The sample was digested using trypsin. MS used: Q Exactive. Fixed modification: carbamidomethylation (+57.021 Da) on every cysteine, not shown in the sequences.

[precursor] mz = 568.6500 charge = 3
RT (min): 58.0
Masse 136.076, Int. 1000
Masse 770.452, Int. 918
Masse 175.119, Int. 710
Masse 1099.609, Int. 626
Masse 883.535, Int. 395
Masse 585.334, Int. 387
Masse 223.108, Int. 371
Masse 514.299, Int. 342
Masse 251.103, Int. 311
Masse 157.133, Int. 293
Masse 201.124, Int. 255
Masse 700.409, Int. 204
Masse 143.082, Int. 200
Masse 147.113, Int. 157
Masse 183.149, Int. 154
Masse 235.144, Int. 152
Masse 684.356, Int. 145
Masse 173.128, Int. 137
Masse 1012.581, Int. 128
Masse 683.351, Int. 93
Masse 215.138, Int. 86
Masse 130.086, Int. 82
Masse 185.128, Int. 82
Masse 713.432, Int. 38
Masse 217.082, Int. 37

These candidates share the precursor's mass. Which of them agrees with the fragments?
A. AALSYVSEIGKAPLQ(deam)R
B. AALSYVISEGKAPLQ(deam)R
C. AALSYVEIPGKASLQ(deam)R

Choice A (AALSYVSEIGKAPLQ(deam)R). Matches (b and y ions) = 9 for A, 7 for B and 3 for C.

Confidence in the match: fairly confident
Labelled peaks:
m/z 136.076: Y immonium
m/z 143.082: b2
m/z 157.133: AL-CO internal
m/z 173.128: LS-CO internal
m/z 175.119: y1
m/z 185.128: AL internal
m/z 201.124: LS internal
m/z 217.082: SE internal
m/z 223.108: SY-CO internal
m/z 251.103: SY internal
m/z 514.299: y4
m/z 585.334: y5
m/z 713.432: y6
m/z 770.452: y7
m/z 883.535: y8
m/z 1012.581: y9
m/z 1099.609: y10